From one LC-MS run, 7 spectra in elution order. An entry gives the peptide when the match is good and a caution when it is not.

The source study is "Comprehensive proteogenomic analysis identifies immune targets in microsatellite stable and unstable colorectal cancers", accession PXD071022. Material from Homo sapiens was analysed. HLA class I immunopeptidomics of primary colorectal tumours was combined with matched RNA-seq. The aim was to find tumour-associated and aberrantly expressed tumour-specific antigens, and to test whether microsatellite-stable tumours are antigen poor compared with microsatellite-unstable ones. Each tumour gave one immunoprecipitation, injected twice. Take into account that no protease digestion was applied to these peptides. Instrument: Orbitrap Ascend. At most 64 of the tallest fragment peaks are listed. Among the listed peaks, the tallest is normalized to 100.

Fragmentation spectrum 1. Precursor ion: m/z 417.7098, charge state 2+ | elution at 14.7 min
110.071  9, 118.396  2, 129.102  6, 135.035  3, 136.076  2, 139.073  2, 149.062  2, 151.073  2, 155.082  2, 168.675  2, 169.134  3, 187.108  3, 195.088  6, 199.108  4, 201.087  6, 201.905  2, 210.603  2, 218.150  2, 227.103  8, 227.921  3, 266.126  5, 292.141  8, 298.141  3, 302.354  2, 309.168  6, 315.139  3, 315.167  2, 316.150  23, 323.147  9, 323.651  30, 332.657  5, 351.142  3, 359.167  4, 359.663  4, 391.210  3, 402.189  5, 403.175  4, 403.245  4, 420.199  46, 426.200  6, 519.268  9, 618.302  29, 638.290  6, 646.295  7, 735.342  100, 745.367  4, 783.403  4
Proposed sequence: VPGHQPEA
Chance of being right: 0.95
Formula: C36H55N11O12
Precursor mass error: +2.3 ppm
Ion assignments: 316.150 = y3 | 638.290 = y6 | 735.342 = y7 | 391.210 = b4 | 519.268 = b5 | 745.367 = b7 | 201.087 = y2-H2O | 298.141 = y3-H2O | 426.200 = y4-H2O | 359.167 = y7-H2O^2 | 359.663 = y7-NH3^2 | 169.134 = a2 | 155.082 = PG internal | 195.088 = GH internal | 199.108 = PE-CO internal | 227.103 = PE internal | 266.126 = HQ internal | 292.141 = PGH internal | 323.147 = GHQ internal | 420.199 = PGHQ internal | 646.295 = PGHQPE internal | 110.071 = immonium H

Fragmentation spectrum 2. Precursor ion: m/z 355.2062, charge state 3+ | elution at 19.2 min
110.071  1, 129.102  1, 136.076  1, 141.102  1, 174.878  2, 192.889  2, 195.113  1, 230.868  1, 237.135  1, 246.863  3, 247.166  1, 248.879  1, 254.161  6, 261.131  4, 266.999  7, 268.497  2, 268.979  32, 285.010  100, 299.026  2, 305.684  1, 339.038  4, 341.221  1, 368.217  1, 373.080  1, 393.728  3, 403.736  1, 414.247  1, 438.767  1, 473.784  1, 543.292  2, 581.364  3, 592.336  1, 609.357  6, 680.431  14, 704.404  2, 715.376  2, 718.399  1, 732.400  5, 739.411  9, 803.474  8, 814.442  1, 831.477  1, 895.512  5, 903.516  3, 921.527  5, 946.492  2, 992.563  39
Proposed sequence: APRRVEPAPA
Chance of being right: 0.40
Other possibilities: something else - 0.60
Ion assignments: 739.411 = y7 | 895.512 = y8 | 992.563 = y9 | 403.736 = b7^2 | 141.102 = a2

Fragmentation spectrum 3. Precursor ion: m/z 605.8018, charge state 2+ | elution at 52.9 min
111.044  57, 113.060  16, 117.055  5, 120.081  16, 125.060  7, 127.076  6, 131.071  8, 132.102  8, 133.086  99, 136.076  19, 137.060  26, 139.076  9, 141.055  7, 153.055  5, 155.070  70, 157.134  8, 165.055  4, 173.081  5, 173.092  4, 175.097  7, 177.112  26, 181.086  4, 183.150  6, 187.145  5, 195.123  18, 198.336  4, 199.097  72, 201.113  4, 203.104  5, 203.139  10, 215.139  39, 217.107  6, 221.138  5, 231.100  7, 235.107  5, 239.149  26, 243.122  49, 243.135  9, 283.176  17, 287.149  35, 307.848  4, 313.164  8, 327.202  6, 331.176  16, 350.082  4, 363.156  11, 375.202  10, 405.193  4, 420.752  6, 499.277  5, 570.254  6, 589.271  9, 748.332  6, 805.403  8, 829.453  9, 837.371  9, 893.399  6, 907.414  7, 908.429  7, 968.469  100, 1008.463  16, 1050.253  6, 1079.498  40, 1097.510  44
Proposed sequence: IEYDRTETAI
Chance of being right: 0.95
Formula: C52H83N13O20
Precursor mass error: +1.1 ppm
Ion assignments: 132.102 = y1 | 203.139 = y2 | 805.403 = y7 | 968.469 = y8 | 1097.510 = y9 | 243.135 = b2 | 907.414 = b7 | 1008.463 = b8 | 1079.498 = b9 | 215.139 = a2 | 136.076 = immonium Y

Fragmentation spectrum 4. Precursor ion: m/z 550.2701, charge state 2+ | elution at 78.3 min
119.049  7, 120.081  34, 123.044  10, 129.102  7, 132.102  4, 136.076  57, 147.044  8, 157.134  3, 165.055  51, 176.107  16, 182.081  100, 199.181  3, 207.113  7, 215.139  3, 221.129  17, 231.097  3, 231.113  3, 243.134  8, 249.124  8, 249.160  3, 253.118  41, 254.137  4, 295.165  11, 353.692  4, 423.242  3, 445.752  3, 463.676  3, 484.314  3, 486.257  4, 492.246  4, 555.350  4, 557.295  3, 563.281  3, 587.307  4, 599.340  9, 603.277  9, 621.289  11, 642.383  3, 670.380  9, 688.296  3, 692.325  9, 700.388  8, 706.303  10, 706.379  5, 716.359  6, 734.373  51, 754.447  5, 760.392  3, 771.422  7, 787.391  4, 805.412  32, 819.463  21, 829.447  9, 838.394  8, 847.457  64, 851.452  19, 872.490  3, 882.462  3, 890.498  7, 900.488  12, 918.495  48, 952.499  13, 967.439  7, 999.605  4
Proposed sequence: not identified
Seems to contain ions of: FTDKELLAY/2 at m/z 550.29, with 182.081 = y1 | 249.124 = b2 | 253.118 = y2 | 492.246 = b4 | 621.289 = b5 | 734.373 = b6 | 847.457 = b7 | 851.452 = y7 | 918.495 = b8 | 952.499 = y8

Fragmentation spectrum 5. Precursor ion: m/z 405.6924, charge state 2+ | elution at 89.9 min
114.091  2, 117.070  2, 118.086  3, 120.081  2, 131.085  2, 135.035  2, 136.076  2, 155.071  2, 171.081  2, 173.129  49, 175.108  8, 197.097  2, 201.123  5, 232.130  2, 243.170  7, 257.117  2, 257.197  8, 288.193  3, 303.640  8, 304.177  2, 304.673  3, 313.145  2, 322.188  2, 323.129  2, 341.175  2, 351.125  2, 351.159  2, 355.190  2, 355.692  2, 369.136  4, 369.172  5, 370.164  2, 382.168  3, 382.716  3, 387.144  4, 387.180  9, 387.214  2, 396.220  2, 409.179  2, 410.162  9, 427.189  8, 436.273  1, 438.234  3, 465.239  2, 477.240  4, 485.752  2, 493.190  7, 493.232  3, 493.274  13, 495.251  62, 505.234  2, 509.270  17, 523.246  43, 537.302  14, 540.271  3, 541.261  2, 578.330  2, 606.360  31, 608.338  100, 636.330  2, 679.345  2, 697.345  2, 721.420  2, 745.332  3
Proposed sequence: no reliable match

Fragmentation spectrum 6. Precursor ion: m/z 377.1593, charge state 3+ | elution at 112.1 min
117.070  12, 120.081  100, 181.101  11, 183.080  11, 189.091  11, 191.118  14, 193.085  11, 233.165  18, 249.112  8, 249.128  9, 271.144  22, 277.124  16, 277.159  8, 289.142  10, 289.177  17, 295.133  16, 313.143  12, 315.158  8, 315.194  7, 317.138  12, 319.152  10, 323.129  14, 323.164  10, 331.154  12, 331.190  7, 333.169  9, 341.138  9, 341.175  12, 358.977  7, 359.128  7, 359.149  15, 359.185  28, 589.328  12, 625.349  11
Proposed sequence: no peptide assigned

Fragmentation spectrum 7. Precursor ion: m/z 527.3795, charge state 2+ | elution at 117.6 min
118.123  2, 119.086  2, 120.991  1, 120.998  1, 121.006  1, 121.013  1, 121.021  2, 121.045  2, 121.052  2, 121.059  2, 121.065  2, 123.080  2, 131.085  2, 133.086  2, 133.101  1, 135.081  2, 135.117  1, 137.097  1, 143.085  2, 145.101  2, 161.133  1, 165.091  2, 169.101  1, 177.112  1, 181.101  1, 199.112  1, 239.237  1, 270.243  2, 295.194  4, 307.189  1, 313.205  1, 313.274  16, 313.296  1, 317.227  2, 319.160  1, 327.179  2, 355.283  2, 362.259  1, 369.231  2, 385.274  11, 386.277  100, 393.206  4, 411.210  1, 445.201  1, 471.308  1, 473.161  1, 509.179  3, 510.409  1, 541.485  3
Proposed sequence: no peptide assigned